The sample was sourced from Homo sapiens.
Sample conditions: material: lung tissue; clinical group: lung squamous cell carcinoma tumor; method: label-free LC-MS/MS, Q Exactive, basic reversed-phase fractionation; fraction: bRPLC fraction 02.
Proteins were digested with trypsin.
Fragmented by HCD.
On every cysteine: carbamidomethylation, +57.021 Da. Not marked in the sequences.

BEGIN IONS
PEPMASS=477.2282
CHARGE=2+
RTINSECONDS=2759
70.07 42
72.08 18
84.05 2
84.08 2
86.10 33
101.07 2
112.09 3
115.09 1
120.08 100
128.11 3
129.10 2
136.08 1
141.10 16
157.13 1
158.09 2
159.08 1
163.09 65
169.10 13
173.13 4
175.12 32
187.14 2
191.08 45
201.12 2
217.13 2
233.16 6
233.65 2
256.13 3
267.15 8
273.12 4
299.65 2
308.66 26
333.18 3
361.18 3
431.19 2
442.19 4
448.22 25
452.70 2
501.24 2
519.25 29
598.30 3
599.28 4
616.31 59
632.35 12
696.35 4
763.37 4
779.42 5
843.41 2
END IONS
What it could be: {"(carb)-FFPASADR": "99%"}
Modifications: carbamylation on the N-terminus | Calculated monoisotopic mass: 952.4403 Da | Source protein: Protein disulfide-isomerase (P4HB, P07237) | Taxon: Homo sapiens | Measured neutral mass: 952.442 Da
Ion assignments: y1 = 175.12, y3 = 361.18, y4 = 448.22, y5 = 519.25, y6 = 616.31, y6^2 = 308.66, y7 = 763.37, b1 = 191.08, y1-NH3 = 158.09, y2-NH3 = 273.12, y4-NH3 = 431.19, y5-H2O = 501.24, y6-H2O = 598.30, y6-NH3 = 599.28, y6-H2O^2 = 299.65, a1 = 163.09, internal PA-CO = 141.10, internal AS = 159.08, internal PA = 169.10, internal PAS = 256.13, internal PASAD = 442.19, immonium P = 70.07, immonium R-NH3 = 112.09, immonium F = 120.08